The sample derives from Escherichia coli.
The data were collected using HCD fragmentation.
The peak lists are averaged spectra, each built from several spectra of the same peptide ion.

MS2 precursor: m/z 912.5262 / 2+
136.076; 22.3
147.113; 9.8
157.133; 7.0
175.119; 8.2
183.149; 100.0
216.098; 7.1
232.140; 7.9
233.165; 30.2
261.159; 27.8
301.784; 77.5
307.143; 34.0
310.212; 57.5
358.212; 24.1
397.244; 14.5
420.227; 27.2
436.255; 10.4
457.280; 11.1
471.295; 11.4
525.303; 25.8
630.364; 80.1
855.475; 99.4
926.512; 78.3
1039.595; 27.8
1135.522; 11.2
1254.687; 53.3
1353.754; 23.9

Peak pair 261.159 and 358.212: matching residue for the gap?
The gap equals 97.053 and corresponds to proline (P), which has a residue mass of 97.053.

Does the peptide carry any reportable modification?
Yes - carbamidomethylation on C15.

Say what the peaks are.
147.113  y1 +K
307.143  y2 +C(+57.02)
420.227  y3 +L
630.364  y5 +PI
855.475  y7 +PQ
926.512  y8 +A
1039.595  y9 +I
1254.687  y11 +SQ
1353.754  y12 +V
261.159  b2 +FL
358.212  b3 +P
471.295  b4 +I
233.165  a2
216.098  SQ internal
310.212  PIV internal
397.244  PIVS internal
436.255  PQPI internal
525.303  PIVSQ internal

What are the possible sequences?
* FLPIVSQIAPQPILC(+57.02)K (prob. 99%)

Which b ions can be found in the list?
b2, b3 and b4.

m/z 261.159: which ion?
The m/z 261.159 peak is b2, meaning the first 2 residues (FL), charge 1+.